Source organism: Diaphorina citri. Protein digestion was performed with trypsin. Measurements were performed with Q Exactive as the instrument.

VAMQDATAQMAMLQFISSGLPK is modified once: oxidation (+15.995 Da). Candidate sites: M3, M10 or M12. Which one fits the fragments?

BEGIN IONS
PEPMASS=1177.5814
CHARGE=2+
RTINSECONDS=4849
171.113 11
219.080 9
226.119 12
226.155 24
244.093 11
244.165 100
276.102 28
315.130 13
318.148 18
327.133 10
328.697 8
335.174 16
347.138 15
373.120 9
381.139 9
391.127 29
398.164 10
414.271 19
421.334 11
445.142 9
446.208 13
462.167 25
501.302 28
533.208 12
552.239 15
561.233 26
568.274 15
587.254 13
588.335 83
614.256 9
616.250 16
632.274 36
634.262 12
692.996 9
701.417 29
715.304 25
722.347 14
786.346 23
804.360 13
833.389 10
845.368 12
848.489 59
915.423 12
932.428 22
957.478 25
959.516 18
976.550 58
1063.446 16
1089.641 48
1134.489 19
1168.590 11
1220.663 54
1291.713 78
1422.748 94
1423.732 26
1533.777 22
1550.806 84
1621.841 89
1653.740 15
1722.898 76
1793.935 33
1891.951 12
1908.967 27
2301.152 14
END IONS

It is on M3, making the peptide VAM[Oxidation]QDATAQMAMLQFISSGLPK. The ion evidence from y13 at 1422.748, y14 at 1550.806 and y15 at 1621.841 matches a modified M3 and not a modification on M10. A fit to y13 at 1422.748, y14 at 1550.806 and y15 at 1621.841 is obtained with M3 and not with M12.

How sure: very high
Marked peaks:
244.165 y2
1422.748 y13
1621.841 y15
1550.806 y14
588.335 y6
1291.713 y12
1722.898 y16
848.489 y8
976.550 y9
1220.663 y11
1089.641 y10
632.274 b6
1793.935 y17
391.127 int(M[Oxidation]QD)
701.417 y7
501.302 y5
276.102 int(M[Oxidation]Q)
1908.967 y18
561.233 b5
462.167 int(AM[Oxidation]QD)
715.304 b7-18
226.155 y2-18
786.346 b8-18
1533.777 y14-17
932.428 b9
414.271 y4
1134.489 b11
959.516 y9-17
318.148 b3
1063.446 b10
347.138 int(AM[Oxidation]Q)
1653.740 b15
568.274 b6-64
446.208 b4
804.360 b8
315.130 int(QDA)
1891.951 y18-17
171.113 b2
244.093 int(QD)
1168.590 p-18^2
219.080 int(AM[Oxidation])
614.256 b6-18